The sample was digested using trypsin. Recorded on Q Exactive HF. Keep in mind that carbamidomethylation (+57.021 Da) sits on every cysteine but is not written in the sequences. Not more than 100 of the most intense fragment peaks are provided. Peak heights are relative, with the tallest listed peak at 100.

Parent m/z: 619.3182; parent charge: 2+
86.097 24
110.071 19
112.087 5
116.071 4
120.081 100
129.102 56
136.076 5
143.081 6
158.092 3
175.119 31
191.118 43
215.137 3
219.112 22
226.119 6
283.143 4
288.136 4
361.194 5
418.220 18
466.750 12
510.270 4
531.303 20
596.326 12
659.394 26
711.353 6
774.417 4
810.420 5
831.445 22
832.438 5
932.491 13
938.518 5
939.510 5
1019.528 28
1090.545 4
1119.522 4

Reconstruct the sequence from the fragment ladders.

The uncharged mass of the precursor at m/z 619.3182 (2+) is 1236.622 Da.

The y series goes from the C-terminus, and its starting value is water plus a proton (19.018):
y1 175.119: +156.101 = R
y2 361.194: +186.075 = W
y3 418.220: +57.026 = G
y4 531.303: +113.083 = L/I
y5 659.394: +128.091 = K
y6 774.417: +115.023 = D
y7 831.445: +57.028 = G
y8 932.491: +101.046 = T
y10 1090.545: +158.054 = a gap, perhaps A + S, or G + T
From the last y ion to the intact peptide (MH+): 147.08 = F

So far the sequence reads F<158.054>TGDKLGWR, with masses in place of the unread parts. Mass does not tell L from I, so L stands for either.

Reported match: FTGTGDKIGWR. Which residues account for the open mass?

TG accounts for the 158.054 gap (calc. 158.069).
Its calculated mass is 1236.625 Da, and the precursor gives 1236.622.

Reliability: 0.99
Peaks accounted for:
- 86.097: L/I immonium
- 112.087: R-NH3 immonium
- 120.081: F immonium
- 158.092: y1-NH3
- 175.119: y1
- 288.136: b3-H2O
- 361.194: y2
- 418.220: y3
- 466.750: y8++
- 531.303: y4
- 659.394: y5
- 774.417: y6
- 831.445: y7
- 932.491: y8
- 1090.545: y10